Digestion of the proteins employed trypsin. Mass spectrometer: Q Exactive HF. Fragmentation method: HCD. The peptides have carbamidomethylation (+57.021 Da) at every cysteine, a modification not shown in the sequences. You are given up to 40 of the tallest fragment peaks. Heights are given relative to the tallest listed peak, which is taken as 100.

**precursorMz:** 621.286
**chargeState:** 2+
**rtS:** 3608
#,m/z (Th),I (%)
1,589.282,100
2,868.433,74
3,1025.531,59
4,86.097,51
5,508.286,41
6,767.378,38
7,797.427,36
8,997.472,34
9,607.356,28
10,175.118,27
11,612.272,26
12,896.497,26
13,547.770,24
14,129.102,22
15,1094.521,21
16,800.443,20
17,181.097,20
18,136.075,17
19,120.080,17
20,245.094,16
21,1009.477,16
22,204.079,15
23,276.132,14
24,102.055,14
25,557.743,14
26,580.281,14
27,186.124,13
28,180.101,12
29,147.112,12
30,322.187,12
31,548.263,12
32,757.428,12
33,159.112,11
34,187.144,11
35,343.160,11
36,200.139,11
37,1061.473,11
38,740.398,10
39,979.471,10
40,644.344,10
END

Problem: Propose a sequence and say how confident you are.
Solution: M(+15.99)PETCVSVFR - secure

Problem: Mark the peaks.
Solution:
175.12 → y1
322.19 → y2
508.29 → y4
607.36 → y5
767.38 → y6
868.43 → y7
997.47 → y8
1094.52 → y9
547.77 → y9²⁺
245.09 → b2
979.47 → y8-H2O
181.10 → b2-CH4SO
589.28 → precursor-CH4SO²⁺
612.27 → precursor-H2O²⁺
102.06 → imm E
120.08 → imm F